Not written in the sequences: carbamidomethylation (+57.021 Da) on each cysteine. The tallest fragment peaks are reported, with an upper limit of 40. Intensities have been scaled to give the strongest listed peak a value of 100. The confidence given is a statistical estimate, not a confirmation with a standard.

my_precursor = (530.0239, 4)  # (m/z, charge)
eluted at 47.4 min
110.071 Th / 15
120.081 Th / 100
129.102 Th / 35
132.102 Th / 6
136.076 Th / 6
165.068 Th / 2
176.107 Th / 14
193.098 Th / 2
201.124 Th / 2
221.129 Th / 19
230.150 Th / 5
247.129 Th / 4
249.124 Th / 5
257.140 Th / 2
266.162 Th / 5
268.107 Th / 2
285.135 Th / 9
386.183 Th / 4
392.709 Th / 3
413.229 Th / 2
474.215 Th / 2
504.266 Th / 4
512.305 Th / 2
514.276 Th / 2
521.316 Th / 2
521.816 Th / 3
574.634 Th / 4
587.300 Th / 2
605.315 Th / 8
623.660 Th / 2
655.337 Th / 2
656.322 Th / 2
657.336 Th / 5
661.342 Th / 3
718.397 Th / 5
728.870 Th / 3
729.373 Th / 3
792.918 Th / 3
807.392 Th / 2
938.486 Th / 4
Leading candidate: FTFHKFAGDKGYLTKEDL
Estimated confidence: 0.99
Modifications: none; Chemical formula: C100H145N23O28; Calculated mass: 2116.0629 Da; Precursor mass error: +1.7 ppm; Bonds covered: 12 of 17; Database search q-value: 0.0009; Protein match: Protein S100-A10 (S100A10, P60903); Position in protein: 14-31
Labelled peaks:
ion	m/z
immonium H	110.071
immonium F	120.081
y(1)	132.102
immonium Y	136.076
a(2)	221.129
TK internal	230.150
y(2)	247.129
b(2)	249.124
FH-CO internal	257.140
HK internal	266.162
FH internal	285.135
TFH internal	386.183
FHK internal	413.229
y(4)	504.266
TFHK internal	514.276
y(15)+++	574.634
y(5)-H2O	587.300
y(5)	605.315
y(16)+++	623.660
y(12)++	655.337
y(17)+++	657.336
b(5)	661.342
y(6)	718.397
y(13)++	728.870
y(13)++ isotope	729.373
y(14)++	792.918
y(8)	938.486

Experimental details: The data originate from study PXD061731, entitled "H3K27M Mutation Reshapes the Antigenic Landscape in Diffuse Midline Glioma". Derived from Homo sapiens. Conditions of this sample: strain: BT245; material: cells; genotype: H3K27M knockout (mutant H3F3A allele disrupted); health: diffuse midline glioma, H3K27-altered; treatment: untreated; medium: tumour stem medium; extract: HLA class I immunoprecipitation (W6/32). Peptides analyzed as is, no protease digest. MS2 spectra: HCD, acquired on Orbitrap Exploris 480.